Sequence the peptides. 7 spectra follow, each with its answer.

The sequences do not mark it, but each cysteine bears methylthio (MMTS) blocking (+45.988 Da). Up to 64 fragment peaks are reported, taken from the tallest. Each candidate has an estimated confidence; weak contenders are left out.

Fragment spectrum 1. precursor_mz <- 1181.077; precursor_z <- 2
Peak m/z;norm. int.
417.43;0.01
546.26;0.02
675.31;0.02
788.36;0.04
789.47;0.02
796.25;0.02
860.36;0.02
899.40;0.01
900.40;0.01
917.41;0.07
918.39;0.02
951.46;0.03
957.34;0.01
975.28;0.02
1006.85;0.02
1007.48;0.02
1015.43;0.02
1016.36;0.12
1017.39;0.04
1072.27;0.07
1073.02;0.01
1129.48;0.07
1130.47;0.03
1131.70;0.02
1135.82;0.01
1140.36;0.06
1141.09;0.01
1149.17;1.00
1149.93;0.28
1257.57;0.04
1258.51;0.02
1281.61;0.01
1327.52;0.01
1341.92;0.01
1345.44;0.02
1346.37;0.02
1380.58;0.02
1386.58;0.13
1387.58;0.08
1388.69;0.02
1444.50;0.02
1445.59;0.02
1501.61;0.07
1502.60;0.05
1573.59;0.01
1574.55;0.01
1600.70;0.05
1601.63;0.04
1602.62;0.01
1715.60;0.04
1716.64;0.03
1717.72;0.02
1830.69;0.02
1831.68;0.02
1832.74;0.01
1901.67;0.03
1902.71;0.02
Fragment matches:
- y4, 546.26
- y5, 675.31
- y6, 788.36
- y7, 917.41
- y8, 1016.36
- y9, 1129.48
- y10, 1257.57
- y11, 1386.58
- y12, 1501.61
- y13, 1600.70
- y14, 1715.60
- y16, 1901.67
- y16++, 951.46
- b9, 975.28
- b12, 1345.44
- b13, 1444.50
- b14, 1573.59
- b12-H2O, 1327.52
- y6 isotope, 789.47
- y7 isotope, 918.39
- y8 isotope, 1017.39
- y9 isotope, 1130.47
- y10 isotope, 1258.51
- b12 isotope, 1346.37
- y11 isotope, 1387.58
- b13 isotope, 1445.59
- y12 isotope, 1502.60
- b14 isotope, 1574.55
- y13 isotope, 1601.63
- y14 isotope, 1716.64
- y16 isotope, 1902.71
Possible sequences: {"AM(ox)LQADDVDEKIVELEEELR": "99%"}
Theoretical neutral mass: 2360.1417 Da | Intensity explained: 41% | Stretches of unproven order: A1-Q4, A5-D6, E17-R20

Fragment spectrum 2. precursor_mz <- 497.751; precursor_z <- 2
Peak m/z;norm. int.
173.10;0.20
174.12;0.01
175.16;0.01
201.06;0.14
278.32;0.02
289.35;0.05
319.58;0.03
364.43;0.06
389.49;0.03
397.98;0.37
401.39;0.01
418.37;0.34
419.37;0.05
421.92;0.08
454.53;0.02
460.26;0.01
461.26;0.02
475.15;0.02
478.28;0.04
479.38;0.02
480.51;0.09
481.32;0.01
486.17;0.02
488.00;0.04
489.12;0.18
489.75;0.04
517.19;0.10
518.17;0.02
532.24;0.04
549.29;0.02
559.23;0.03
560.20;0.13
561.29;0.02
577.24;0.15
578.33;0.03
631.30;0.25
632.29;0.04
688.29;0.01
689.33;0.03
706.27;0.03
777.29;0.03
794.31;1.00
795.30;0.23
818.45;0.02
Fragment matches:
- y3, 418.37
- y4, 517.19
- y5, 631.30
- y6, 794.31
- y6++, 397.98
- b2, 201.06
- b4, 478.28
- b5, 577.24
- b6, 706.27
- y6-NH3, 777.29
- b5-H2O, 559.23
- b5-NH3, 560.20
- b6-H2O, 688.29
- b6-NH3, 689.33
- a2, 173.10
- y3 isotope, 419.37
- b4 isotope, 479.38
- y4 isotope, 518.17
- b5-NH3 isotope, 561.29
- b5 isotope, 578.33
- y5 isotope, 632.29
- y6 isotope, 795.30
Possible sequences: {"SIYNVENR": "99%"}
Theoretical neutral mass: 993.4880 Da | Intensity explained: 80% | Stretches of unproven order: S1-I2, N7-R8

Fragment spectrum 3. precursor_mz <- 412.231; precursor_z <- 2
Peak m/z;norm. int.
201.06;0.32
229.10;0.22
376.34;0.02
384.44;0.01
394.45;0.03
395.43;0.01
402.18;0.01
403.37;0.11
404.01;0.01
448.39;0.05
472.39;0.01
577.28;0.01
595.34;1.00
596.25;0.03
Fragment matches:
- y4, 448.39
- y5, 595.34
- b2, 229.10
- b3, 376.34
- a2, 201.06
- precursor-H2O++, 403.37
- y5 isotope, 596.25
Possible sequences: {"DIFTSLK": "90%"}
Theoretical neutral mass: 822.4487 Da | Intensity explained: 95% | Stretches of unproven order: D1-I2, T4-K7

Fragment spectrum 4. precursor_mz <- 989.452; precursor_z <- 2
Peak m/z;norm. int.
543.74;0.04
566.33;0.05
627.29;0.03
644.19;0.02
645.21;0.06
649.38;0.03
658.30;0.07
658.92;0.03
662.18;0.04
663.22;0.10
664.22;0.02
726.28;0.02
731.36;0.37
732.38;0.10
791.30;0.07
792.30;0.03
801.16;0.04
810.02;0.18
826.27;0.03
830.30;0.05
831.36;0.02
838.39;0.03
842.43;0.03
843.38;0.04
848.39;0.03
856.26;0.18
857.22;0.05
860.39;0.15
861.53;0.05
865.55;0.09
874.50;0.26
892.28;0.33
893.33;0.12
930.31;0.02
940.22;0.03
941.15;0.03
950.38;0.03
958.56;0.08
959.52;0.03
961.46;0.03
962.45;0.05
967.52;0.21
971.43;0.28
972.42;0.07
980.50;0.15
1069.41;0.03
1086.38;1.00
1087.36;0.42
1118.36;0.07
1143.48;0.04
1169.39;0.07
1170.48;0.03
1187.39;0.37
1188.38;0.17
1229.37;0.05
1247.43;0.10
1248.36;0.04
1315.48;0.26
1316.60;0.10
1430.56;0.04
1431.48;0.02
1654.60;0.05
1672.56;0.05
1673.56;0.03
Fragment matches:
- y6, 731.36
- y7, 860.39
- y9, 1086.38
- y9++, 543.74
- y10, 1187.39
- y11, 1315.48
- y11++, 658.30
- y12, 1430.56
- y14++, 810.02
- y15++, 874.50
- b6, 663.22
- b7, 791.30
- b8, 892.28
- b10, 1118.36
- b11, 1247.43
- b15, 1672.56
- y7-H2O, 842.43
- y7-NH3, 843.38
- y9-NH3, 1069.41
- y10-H2O, 1169.39
- y15-H2O++, 865.55
- b6-H2O, 645.21
- b11-H2O, 1229.37
- b15-H2O, 1654.60
- b9-H2O or y8-H2O, 971.43
- precursor-H2O++, 980.50
- b6 isotope, 664.22
- y6 isotope, 732.38
- b7 isotope, 792.30
- y7 isotope, 861.53
- b8 isotope, 893.33
- y9 isotope, 1087.36
- y10 isotope, 1188.38
- b11 isotope, 1248.36
- y11 isotope, 1316.60
- y12 isotope, 1431.48
- b15 isotope, 1673.56
Possible sequences: {"TEESTDKTPEEPAKEMR": "90%"}
Theoretical neutral mass: 1976.8997 Da | Intensity explained: 81% | Stretches of unproven order: T1-E2, S4-T5, P9-E10, P12-E15, M16-R17

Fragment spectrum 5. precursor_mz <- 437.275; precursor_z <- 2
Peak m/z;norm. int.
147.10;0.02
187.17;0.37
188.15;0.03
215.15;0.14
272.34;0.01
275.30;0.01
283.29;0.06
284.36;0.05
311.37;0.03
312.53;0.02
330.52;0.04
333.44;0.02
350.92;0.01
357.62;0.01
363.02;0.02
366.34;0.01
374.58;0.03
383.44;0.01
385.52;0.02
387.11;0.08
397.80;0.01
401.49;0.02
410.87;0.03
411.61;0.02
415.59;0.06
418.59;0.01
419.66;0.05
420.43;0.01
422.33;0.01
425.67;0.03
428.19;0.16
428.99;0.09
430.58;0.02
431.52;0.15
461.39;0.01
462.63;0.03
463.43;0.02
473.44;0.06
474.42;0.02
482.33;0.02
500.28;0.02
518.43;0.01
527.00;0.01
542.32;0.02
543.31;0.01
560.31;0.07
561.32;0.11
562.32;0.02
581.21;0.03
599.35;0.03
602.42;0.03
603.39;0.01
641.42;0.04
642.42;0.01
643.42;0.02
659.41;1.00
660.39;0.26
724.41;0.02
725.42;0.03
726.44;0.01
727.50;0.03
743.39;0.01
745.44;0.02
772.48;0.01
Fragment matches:
- y1, 147.10
- y4, 473.44
- y5, 602.42
- y6, 659.41
- b2, 215.15
- b6, 599.35
- b7, 727.50
- y6-H2O, 641.42
- a2, 187.17
- precursor-H2O++, 428.19
- y4 isotope, 474.42
- y5 isotope, 603.39
- y6 isotope, 660.39
Possible sequences: {"TLGEVVKK": "99%"}
Theoretical neutral mass: 872.5331 Da | Intensity explained: 59% | Stretches of unproven order: T1-L2

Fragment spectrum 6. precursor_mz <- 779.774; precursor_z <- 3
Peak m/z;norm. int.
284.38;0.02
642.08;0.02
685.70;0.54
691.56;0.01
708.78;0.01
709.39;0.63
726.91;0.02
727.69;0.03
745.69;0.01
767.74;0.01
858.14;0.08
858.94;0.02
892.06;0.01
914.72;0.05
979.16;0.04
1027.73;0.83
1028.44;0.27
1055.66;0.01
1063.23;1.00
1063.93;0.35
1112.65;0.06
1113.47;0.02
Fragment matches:
- y13++, 642.08
- y17++, 858.14
- y18++, 914.72
- y19++, 979.16
- y20++, 1027.73
- y21++, 1063.23
- y21+++, 709.39
- b3, 284.38
- b10, 1055.66
- b14++ or y20+++, 685.70
Possible sequences: {"IVAPELYVAVGISGAIQHLAGMK": "90%"}
Theoretical neutral mass: 2336.2926 Da | Intensity explained: 80% | Stretches of unproven order: I1-V2, Y7-V10, G11-K23

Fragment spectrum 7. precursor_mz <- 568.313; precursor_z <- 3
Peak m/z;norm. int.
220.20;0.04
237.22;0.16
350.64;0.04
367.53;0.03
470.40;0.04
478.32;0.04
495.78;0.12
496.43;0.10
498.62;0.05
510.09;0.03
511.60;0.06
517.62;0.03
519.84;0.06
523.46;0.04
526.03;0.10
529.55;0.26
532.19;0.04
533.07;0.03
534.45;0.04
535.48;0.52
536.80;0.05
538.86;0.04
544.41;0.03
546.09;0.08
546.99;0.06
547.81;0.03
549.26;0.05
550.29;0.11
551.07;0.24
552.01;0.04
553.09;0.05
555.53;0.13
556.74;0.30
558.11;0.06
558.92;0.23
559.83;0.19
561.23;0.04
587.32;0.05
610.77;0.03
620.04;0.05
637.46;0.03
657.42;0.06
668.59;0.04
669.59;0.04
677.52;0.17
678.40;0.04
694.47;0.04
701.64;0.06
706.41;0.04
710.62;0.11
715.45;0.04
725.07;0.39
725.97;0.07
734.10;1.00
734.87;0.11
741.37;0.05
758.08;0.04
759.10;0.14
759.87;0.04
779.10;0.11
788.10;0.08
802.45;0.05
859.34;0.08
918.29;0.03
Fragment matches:
- y4, 526.03
- y6, 741.37
- y10++, 620.04
- y11++, 677.52
- y12++, 734.10
- y13++, 802.45
- y13+++, 535.48
- b2, 237.22
- b6, 706.41
- b12++, 710.62
- b13++, 779.10
- y12-H2O++, 725.07
Possible sequences: {"VHLDKLQQTNLEHK": "99%"}
Theoretical neutral mass: 1701.9162 Da | Intensity explained: 42% | Stretches of unproven order: K5-L6, T9-N10, L11-E12

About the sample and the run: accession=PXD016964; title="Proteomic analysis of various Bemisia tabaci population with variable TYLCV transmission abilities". The sample was prepared from Bemisia tabaci. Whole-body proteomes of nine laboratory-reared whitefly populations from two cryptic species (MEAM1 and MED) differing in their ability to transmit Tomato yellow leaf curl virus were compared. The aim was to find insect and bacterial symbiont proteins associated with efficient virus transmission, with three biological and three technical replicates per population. Experimental condition: material: whole adult insects; medium: cotton seedlings. Digested with trypsin. The mass spectrometer was LTQ Orbitrap Velos. The fragment scans are low resolution (about ±0.5 m/z).